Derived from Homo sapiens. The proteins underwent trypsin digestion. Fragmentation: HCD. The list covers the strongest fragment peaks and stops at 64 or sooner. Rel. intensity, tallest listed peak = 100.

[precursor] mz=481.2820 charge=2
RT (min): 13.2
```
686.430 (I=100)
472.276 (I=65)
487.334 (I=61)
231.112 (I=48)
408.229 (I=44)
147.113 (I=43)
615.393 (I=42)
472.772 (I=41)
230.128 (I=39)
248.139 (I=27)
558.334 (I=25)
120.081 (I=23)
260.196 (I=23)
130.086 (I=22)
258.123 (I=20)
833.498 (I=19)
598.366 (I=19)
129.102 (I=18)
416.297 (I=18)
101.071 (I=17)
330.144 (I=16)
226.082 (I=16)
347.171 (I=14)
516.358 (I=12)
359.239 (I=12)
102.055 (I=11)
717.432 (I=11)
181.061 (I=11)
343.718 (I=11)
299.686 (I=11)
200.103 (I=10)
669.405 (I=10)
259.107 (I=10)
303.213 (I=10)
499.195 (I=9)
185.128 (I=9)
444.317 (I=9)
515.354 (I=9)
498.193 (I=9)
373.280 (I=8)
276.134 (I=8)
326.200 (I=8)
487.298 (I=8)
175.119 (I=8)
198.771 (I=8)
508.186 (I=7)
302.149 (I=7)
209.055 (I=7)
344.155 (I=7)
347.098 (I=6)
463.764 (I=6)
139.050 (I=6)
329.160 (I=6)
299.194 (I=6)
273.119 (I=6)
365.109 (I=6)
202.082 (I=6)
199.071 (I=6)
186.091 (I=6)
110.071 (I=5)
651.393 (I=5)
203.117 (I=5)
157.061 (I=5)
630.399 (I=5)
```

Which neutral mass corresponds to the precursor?
First m/z − 1.00728, then × 2: 960.549 Da.

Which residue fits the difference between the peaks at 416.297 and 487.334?
The match is alanine (A): gap 71.037, residue mass 71.037.

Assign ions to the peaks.
147.113	y1
303.213	y2
416.297	y3
487.334	y4
615.393	y5
686.430	y6
343.718	y6^2+
833.498	y7
276.134	b2
347.171	b3
408.229	b7^2+
129.102	y1-H2O
130.086	y1-NH3
598.366	y5-NH3
299.686	y5-NH3^2+
669.405	y6-NH3
258.123	b2-H2O
259.107	b2-NH3
329.160	b3-H2O
330.144	b3-NH3
101.071	a1
248.139	a2
472.276	p-H2O^2+
472.772	p-NH3^2+
185.128	int. AL
200.103	int. AQ
120.081	Imm-F

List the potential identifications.
QFAQALRK (almost certain, 99%)